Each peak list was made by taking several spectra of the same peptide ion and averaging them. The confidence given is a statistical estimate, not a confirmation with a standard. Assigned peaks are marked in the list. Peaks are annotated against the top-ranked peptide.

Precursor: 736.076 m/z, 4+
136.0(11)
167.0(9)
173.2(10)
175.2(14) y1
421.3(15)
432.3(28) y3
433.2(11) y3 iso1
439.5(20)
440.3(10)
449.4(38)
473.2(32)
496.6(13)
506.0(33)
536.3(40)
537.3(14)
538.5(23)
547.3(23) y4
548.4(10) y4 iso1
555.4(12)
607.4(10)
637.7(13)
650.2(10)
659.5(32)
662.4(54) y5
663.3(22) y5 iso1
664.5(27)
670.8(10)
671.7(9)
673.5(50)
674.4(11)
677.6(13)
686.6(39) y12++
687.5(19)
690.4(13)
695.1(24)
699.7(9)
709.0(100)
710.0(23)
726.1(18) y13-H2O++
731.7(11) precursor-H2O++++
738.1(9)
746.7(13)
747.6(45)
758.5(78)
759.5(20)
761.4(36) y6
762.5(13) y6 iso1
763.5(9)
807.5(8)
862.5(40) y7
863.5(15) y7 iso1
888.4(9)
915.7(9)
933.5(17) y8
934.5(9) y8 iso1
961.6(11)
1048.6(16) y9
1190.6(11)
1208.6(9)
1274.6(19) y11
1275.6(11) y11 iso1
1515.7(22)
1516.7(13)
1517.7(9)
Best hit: MEHDAHAEASSHAVPPPEDATVDDWAR
Chance of being right: 99%
Elemental formula: C124H181N37O45S | Calculated monoisotopic mass: 2940.2733 Da | Bond coverage: 10 of 26

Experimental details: In terms of species, the sample is from Zea mays. Fragmentation was carried out by HCD. MS2 resolution: low (0.5 m/z tolerance).